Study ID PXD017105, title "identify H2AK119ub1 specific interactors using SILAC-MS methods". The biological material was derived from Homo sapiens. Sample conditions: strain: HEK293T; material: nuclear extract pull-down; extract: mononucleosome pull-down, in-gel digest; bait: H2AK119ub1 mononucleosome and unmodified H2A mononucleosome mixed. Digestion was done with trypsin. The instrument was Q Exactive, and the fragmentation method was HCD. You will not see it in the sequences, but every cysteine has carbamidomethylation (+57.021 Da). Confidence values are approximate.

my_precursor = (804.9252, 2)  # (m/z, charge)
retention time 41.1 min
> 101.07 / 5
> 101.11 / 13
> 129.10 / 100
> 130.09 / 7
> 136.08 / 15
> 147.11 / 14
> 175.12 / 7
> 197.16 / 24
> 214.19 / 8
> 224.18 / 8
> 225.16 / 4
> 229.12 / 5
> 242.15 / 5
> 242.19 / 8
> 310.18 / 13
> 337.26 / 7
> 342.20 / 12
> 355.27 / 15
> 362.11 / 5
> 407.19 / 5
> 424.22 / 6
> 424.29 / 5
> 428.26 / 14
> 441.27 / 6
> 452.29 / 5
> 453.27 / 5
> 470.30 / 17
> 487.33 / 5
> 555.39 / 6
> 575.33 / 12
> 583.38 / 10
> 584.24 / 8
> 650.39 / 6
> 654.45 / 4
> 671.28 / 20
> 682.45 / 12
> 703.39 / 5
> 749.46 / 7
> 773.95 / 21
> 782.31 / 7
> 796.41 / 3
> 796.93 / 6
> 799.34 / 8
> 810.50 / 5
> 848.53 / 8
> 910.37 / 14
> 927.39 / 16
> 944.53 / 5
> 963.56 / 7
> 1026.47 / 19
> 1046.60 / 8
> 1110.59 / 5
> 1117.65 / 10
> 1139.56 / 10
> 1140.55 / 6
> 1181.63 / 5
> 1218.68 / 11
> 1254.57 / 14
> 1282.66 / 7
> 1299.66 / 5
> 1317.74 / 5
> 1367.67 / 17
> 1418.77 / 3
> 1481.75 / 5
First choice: KLLDLVQQSCNYK (firm, 99%)
Molecular formula: C70H117N19O22S; Error: +1.1 ppm; Intensity explained: 71%; Species: Homo sapiens; Neutral mass: 1607.836 Da; Order taken from the database: K1-L2
Matched peaks: 101.07: imm. Q, 101.11: a1, 129.10: y1-18, 130.09: y1-17, 136.08: imm. Y, 147.11: y1, 214.19: a2, 224.18: b2-18, 225.16: b2-17, 229.12: LD internal, 242.19: b2, 310.18: y2, 337.26: b3-18, 342.20: LLD internal, 355.27: b3, 362.11: SCN internal, 407.19: y3-17, 424.22: y3, 441.27: LDLV internal, 452.29: b4-18, 453.27: b4-17, 470.30: b4, 555.39: a5, 583.38: b5, 584.24: y4, 654.45: a6, 671.28: y5, 682.45: b6, 782.31: y6-17, 796.41: precursor-17(2+), 799.34: y6, 810.50: b7, 910.37: y7-17, 927.39: y7, 1026.47: y8, 1139.56: y9, 1254.57: y10, 1282.66: b11-17, 1299.66: b11, 1367.67: y11